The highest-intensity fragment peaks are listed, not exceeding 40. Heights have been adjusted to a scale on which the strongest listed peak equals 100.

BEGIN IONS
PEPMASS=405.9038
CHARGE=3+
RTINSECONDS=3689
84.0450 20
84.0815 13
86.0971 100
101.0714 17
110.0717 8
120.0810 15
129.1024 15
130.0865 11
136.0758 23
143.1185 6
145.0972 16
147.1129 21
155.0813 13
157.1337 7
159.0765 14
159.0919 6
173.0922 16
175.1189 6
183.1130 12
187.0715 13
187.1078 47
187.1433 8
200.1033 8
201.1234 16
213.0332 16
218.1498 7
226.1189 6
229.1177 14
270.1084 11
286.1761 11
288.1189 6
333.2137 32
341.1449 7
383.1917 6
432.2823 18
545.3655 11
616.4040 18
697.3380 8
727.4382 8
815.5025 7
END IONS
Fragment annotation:
  147.1129 y_1 +K
  333.2137 y_2 +K[Carboxymethyl]
  432.2823 y_3 +V
  545.3655 y_4 +L
  616.4040 y_5 +A
  815.5025 y_7 +AQ
  229.1177 b_2 +LD
  129.1024 y_1-H2O
  130.0865 y_1-NH3
  727.4382 y_6-NH3
  383.1917 b_4-H2O
  201.1234 a_2
  145.0972 int AT-CO
  155.0813 int AT-H2O
  159.0765 int DA-CO
  173.0922 int AT
  187.0715 int DA
  200.1033 int AQ
  270.1084 int DAT-H2O
  286.1761 int VK[Carboxymethyl]
  288.1189 int DAT
  84.0450 imm(Q-NH3)
  84.0815 imm(K-NH3)
  86.0971 imm(L/I)
  101.0714 imm(Q)
Hits:
- LDATAQALVK[Carboxymethyl]K (confidence 75%)

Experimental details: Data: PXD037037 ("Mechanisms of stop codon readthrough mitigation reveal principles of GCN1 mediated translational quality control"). Species listed for the study: Caenorhabditis elegans and Homo sapiens. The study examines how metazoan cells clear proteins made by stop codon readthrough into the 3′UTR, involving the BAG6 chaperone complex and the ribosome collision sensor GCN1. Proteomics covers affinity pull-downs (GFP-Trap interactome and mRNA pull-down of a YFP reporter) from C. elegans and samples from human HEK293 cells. Peptides were produced with trypsin as the protease. The measurements used Q Exactive HF as the mass spectrometer and HCD for fragmentation.